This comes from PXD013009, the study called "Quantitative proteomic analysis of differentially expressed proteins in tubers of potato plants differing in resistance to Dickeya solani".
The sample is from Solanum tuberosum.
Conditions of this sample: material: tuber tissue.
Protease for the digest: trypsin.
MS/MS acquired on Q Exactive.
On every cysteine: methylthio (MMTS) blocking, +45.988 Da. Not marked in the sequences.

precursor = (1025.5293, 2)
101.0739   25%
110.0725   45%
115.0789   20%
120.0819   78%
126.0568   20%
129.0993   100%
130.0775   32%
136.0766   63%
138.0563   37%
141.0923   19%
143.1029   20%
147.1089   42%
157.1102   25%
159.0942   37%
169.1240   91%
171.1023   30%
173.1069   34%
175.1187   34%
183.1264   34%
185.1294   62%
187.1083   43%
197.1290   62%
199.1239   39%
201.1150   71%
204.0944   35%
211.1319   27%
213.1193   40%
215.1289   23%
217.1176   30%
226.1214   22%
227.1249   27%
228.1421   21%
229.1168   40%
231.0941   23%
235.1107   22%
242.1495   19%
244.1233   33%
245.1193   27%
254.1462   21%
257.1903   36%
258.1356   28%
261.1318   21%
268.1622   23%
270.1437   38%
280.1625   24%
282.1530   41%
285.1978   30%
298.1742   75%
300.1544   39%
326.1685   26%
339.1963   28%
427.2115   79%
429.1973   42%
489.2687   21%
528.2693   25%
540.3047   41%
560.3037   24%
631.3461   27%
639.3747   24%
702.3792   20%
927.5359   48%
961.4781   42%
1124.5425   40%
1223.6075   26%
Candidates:
1) TSVPVTEIVYGAMAAADVQK (confidence 90%)
Modifications: none
Molecular formula: C90H148N22O30S
Share of listed intensity explained: 13%
Bonds covered: 7 of 19
Fragment ions:
- imm(Y), 136.0766
- b_3-H2O, 270.1437
- y_4, 489.2687
- y_5, 560.3037
- y_6, 631.3461
- y_7, 702.3792
- y_10, 961.4781
- y_11, 1124.5425
- y_12, 1223.6075